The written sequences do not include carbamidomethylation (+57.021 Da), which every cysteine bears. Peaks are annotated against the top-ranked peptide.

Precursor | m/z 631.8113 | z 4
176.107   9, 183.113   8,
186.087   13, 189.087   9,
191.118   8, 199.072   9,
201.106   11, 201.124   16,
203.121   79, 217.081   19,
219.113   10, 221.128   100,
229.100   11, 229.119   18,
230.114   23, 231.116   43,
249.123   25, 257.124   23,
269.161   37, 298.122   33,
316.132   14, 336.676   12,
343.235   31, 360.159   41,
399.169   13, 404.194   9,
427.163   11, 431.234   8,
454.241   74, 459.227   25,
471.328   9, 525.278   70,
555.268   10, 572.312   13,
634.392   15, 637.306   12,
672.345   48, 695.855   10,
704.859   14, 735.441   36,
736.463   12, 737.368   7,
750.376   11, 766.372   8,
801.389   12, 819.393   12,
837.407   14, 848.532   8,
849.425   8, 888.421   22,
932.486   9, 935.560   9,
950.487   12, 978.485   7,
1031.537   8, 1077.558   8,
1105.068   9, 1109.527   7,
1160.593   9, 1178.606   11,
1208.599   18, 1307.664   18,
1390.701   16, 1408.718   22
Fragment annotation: y2 +IH at 269.161, y4 +GQ at 454.241, y5 +A at 525.278, y6 +F at 672.345, y6²⁺ at 336.676, y7 +E at 801.389, y8 +S at 888.421, b2 +MV at 231.116, b3 +E at 360.159, b4 +V at 459.227, b5 +L at 572.312, b10 at 1109.527, b10²⁺ at 555.268, b11 +V at 1208.599, b12 +V at 1307.664, b13 +T at 1408.718, b13²⁺ at 704.859, y4-NH3²⁺ at 219.113, b13-H2O at 1390.701, b13-H2O²⁺ at 695.855, a2 at 203.121, a4 at 431.234, int. VT-H2O at 183.113, int. GQ at 186.087, int. SE-CO at 189.087, int. SE-H2O at 199.072, int. PM-CO at 201.106, int. VT at 201.124, int. SE at 217.081, int. PM at 229.100, int. VE at 229.119, int. AGQ at 257.124, int. PMS-H2O at 298.122, int. PMS at 316.132, int. FAGQ at 404.194
Top hit: MVEVLAEEAHVVTPMSEFAGQIH, 99%
Mods: none
Mass error: +0.9 ppm
Bonds covered: 14 of 22
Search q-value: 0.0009
From protein: Vitellogenin (NEMVEDRAFT_v1g205229, A7S177)
Taxon: Nematostella vectensis
Measured neutral mass: 2523.216 Da
Termini: one end was not made by the enzyme
Stretches of unproven order: M1-V2, A6-H10, P14-M15, G20-Q21, I22-H23

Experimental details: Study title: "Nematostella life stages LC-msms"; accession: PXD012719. Sample origin: Nematostella vectensis. Digestion enzyme: trypsin. Run on Q Exactive, fragmented with HCD.